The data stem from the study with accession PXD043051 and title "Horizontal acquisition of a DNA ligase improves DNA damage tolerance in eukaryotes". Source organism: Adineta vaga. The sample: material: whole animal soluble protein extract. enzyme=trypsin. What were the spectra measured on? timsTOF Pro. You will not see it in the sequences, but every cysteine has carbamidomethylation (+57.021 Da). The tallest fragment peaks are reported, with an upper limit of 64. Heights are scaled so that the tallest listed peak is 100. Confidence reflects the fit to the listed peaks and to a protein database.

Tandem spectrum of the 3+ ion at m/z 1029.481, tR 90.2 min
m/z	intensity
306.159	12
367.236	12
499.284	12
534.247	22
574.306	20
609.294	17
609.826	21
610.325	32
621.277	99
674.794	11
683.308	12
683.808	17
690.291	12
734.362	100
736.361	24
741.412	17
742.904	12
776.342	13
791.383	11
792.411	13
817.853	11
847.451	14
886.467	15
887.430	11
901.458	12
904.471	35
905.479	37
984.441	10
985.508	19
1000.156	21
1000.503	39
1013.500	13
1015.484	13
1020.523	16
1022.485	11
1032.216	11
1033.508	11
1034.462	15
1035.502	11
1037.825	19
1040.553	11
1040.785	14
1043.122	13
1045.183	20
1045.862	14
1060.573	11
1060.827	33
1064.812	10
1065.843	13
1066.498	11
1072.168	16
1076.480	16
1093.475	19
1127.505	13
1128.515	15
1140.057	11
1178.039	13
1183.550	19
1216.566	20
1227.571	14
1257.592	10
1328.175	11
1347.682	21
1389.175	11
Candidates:
1) AISINELYGASDLSTGEWCDGILSNNMR, probability 90%
Monoisotopic mass: 3085.4121 Da
Explained intensity: 45%
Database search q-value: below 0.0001
Residues whose order the peaks leave open: A1-N5, E6-L7, G9-S11, D12-L13, S14-T15, G16-E17, W18-G21, M27-R28
Peak identities:
| m/z | ion |
|---|---|
| 306.159 | y2 |
| 367.236 | b4-H2O |
| 499.284 | b5 |
| 534.247 | y4 |
| 610.325 | b6-H2O |
| 621.277 | y5 |
| 674.794 | y11-NH3²⁺ |
| 683.308 | y11²⁺ |
| 683.808 | y11²⁺ 13C |
| 734.362 | y6 |
| 741.412 | b7 |
| 776.342 | y13²⁺ |
| 817.853 | y14-H2O²⁺ |
| 847.451 | y7 |
| 886.467 | b8-H2O |
| 887.430 | y8-NH3 |
| 904.471 | b8 |
| 905.479 | b8 13C |
| 984.441 | y17²⁺ |
| 1216.566 | b12-H2O |
| 1347.682 | b13 |